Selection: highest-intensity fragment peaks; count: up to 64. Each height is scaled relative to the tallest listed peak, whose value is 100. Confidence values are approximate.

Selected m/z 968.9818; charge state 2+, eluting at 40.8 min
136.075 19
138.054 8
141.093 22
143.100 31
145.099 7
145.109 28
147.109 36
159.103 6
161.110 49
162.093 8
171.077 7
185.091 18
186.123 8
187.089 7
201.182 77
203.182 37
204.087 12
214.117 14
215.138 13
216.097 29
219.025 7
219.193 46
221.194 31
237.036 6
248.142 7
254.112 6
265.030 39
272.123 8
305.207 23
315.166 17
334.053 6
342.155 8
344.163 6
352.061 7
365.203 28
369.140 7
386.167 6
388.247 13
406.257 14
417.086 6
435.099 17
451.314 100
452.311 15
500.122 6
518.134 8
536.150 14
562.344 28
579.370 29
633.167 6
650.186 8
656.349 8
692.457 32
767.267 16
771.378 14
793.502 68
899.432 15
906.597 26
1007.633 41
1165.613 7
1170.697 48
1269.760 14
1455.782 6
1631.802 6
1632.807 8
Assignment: C[Methylthio]DSTTNVYTITLQK[iTRAQ8plex] [99%]
Modifications: methylthio (MMTS) blocking on C1 and an iTRAQ 8-plex tag on K14
Precursor mass error: -5.1 ppm
Bond coverage: 10 of 13
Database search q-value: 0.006
Precursor neutral mass: 1935.949 Da
Explained peaks:
136.075 19 imm Y
138.054 8 ?
141.093 22 ?
143.100 31 ?
145.099 7 ?
145.109 28 ?
147.109 36 ?
159.103 6 ?
161.110 49 ?
162.093 8 ?
171.077 7 ?
185.091 18 ?
186.123 8 int NV-28
187.089 7 ?
201.182 77 ?
203.182 37 ?
204.087 12 ?
214.117 14 int NV
215.138 13 int TI
216.097 29 int TN
219.025 7 ?
219.193 46 ?
221.194 31 ?
237.036 6 a2
248.142 7 ?
254.112 6 ?
265.030 39 b2
272.123 8 ?
305.207 23 ?
315.166 17 int TNV
334.053 6 b3-18
342.155 8 ?
344.163 6 ?
352.061 7 b3
365.203 28 ?
369.140 7 ?
386.167 6 ?
388.247 13 ?
406.257 14 ?
417.086 6 ?
435.099 17 b4-18
451.314 100 y1
452.311 15 ?
500.122 6 ?
518.134 8 ?
536.150 14 b5-18
562.344 28 y2-17
579.370 29 y2
633.167 6 ?
650.186 8 b6-18
656.349 8 ?
692.457 32 y3
767.267 16 b7
771.378 14 ?
793.502 68 y4
899.432 15 ?
906.597 26 y5
1007.633 41 y6
1165.613 7 ?
1170.697 48 y7
1269.760 14 y8
1455.782 6 ?
1631.802 6 ?
1632.807 8 ?

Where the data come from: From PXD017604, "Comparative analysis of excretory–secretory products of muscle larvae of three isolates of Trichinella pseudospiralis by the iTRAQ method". Sample: Trichinella pseudospiralis. Excretory-secretory products of muscle larvae from three geographic isolates of Trichinella pseudospiralis (Russia, USA, Australia) were compared by iTRAQ-based quantitative proteomics. Each isolate was labelled with two iTRAQ channels, and all six were pooled, so every run holds all isolates. Conditions of this sample: material: excretory-secretory products of muscle larvae; time: muscle larva stage; isolates mixed: USA, Australia, Russia (2 channels each). The peptides result from digestion with trypsin. Analysis was carried out on Q Exactive.